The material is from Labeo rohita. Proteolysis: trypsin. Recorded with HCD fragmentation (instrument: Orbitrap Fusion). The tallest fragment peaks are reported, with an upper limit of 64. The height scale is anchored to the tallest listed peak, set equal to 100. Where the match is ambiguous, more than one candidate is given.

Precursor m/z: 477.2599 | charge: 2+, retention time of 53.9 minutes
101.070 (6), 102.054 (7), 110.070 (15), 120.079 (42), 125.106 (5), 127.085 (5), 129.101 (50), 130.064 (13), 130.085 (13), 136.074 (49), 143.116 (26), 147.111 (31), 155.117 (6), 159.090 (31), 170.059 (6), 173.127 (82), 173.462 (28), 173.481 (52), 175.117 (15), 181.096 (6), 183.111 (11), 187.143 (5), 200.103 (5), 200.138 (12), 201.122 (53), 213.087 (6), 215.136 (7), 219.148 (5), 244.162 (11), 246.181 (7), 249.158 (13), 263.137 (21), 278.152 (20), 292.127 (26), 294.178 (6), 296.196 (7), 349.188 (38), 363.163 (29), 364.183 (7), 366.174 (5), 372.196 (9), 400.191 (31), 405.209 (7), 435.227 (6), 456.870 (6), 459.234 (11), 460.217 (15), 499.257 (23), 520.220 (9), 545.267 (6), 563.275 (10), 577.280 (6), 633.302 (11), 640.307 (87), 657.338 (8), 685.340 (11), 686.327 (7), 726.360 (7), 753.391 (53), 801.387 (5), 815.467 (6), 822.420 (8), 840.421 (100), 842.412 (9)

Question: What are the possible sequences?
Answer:
1. LSIYQAMK - 99%

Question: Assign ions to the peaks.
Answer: 101.070 imm Q, 129.101 y1-H2O+, 130.085 y1-NH3+, 136.074 imm Y, 147.111 y1+, 173.127 a2+, 183.111 b2-H2O+, 200.103 int(QA), 201.122 b2+, 278.152 y2+, 292.127 int(YQ), 296.196 b3-H2O+, 349.188 y3+, 363.163 int(YQA), 364.183 int(SIY), 405.209 int(IYQ), 459.234 y4-H2O+, 460.217 y4-NH3+, 640.307 y5+, 753.391 y6+, 840.421 y7+

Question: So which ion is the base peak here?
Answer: Identity of m/z 840.421: y7+ - the last 7 residues (SIYQAMK), charge 1+.

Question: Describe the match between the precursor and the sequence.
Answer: Taking 477.2599 as the calculated m/z, the error equals +0.1 ppm.

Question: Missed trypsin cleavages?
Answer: It has none.

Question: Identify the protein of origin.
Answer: Plectin isoform X1 (ROHU_037084, A0A498M5E1), residues 3775 to 3782; the same sequence is also encoded elsewhere (other genes: 2).